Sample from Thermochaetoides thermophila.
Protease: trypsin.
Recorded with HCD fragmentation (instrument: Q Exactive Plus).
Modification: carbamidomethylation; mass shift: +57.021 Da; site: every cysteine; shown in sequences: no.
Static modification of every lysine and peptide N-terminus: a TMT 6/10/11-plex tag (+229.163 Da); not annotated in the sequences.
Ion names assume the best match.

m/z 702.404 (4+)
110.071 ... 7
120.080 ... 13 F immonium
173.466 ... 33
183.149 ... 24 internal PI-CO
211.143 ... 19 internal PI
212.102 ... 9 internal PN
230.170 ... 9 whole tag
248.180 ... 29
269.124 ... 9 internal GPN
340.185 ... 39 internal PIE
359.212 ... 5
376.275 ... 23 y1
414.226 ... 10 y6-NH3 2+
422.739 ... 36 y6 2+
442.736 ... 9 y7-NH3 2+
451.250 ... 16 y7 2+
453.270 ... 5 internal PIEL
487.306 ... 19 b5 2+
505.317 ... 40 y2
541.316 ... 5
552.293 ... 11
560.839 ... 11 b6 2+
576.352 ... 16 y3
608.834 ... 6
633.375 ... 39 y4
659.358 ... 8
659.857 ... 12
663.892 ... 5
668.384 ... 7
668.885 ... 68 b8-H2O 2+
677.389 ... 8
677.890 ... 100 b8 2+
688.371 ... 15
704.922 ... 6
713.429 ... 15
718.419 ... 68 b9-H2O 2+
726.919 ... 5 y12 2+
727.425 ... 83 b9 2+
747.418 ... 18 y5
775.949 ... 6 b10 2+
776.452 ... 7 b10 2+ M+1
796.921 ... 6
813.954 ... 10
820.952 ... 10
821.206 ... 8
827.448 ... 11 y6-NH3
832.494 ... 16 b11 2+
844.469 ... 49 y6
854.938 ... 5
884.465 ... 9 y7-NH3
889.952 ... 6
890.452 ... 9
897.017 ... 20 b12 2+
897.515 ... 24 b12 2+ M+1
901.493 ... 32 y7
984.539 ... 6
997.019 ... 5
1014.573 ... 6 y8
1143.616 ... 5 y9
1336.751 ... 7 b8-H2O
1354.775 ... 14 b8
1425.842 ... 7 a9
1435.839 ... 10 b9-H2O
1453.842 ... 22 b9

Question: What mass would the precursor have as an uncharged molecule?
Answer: With 1.00728 as the proton mass, (m/z − 1.00728) × 4 = 2805.587 Da.

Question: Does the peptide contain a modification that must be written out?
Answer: No modifications to list.

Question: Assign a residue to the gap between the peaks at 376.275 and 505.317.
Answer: Gap of 129.042 observed, consistent with residue mass 129.043 for glutamate (E).

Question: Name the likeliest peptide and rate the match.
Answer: KTGVEFFSVPIELGPNGAEK
P(correct): 0.99

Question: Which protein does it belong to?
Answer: Malate dehydrogenase (CTHT_0070260, G0SHJ7, Chaetomium thermophilum), residues 271 to 290.